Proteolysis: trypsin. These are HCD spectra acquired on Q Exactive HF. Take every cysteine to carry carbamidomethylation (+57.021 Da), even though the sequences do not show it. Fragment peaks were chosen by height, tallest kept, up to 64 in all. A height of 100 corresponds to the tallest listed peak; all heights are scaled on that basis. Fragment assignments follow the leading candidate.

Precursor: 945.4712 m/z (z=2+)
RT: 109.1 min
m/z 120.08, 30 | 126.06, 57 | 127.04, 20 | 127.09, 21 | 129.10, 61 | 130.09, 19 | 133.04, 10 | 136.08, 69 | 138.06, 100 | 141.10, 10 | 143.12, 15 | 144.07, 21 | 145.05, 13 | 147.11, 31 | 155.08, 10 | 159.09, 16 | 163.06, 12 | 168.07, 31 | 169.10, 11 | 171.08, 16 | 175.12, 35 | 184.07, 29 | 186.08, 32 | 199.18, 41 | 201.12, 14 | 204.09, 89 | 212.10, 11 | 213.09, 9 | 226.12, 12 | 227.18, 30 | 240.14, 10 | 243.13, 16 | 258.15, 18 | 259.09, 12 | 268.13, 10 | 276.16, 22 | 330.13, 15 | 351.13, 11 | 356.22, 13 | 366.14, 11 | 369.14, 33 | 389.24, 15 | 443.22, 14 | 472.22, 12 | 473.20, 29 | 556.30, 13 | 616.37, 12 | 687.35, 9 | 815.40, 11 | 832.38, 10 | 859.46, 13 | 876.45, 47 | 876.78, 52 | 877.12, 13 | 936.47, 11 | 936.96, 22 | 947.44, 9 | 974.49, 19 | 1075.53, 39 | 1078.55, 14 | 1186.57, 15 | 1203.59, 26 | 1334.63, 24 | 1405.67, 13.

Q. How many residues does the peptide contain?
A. Its length is 16 residues.

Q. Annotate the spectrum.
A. y1 +K 147.11, y2 +E 276.16, y3 +I 389.24, y5 +NL 616.37, y7 +QD 859.46, y8 +D 974.49, y9 +T 1075.53, y10 +Q 1203.59, y11 +M 1334.63, y12 +A 1405.67, y14++ +EE 832.38, b2 +IL 227.18, b3 +E 356.22, b5 +EA 556.30, b7 +MQ 815.40, y1-H2O 129.10, y1-NH3 130.09, y2-H2O 258.15, y10-NH3 1186.57, a2 199.18, prec-H2O++ 936.47, prec-NH3++ 936.96, internal EEA 330.13, internal LEEA 443.22, internal QTDQ 473.20

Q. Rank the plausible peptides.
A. ILEEAMQTDQDNLIEK
Est. probability: 99%

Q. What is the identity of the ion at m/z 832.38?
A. m/z: 832.38 | Ion: y14++ | Description: the last 14 residues (EEAMQTDQDNLIEK), charge 2+